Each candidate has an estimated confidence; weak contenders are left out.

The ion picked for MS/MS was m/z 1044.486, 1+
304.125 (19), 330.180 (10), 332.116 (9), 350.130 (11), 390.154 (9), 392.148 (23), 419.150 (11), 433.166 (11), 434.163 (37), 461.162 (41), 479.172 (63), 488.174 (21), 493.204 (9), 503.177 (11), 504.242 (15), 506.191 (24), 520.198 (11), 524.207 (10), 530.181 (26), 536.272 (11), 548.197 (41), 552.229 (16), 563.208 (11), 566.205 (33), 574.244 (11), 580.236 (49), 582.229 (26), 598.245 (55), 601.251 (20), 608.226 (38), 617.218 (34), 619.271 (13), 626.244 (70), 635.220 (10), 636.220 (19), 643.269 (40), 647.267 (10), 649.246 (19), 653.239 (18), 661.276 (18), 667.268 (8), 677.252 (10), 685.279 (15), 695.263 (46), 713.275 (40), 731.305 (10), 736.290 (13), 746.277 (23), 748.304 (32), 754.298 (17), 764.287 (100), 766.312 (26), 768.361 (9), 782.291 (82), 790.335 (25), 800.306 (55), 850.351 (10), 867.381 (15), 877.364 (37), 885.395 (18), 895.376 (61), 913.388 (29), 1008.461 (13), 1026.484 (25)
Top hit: FEDSFSSIL, 99%
Modified residues: none; Matched intensity: 41%; Order not shown by the fragments: F1-D3
Ions assigned: b7-18 = 782.291, b5 = 626.244, b4 = 479.172, b8-18 = 895.376, a5 = 598.245, b7 = 800.306, b6-18 = 695.263, b4-18 = 461.162, b6 = 713.275, b5-18 = 608.226, b8 = 913.388, precursor-18 = 1026.484, b3 = 392.148, a8 = 885.395, a6 = 685.279, int DSF = 350.130

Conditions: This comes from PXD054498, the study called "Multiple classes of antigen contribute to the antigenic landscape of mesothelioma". organism=Homo sapiens. The sample: material: pleural effusion cells; clinical group: epithelioid malignant pleural mesothelioma; extract: HLA class I peptides (W6/32 immunoprecipitation). The peptides were analyzed without enzymatic digestion. The data come from Bruker Daltonics timsTOF series.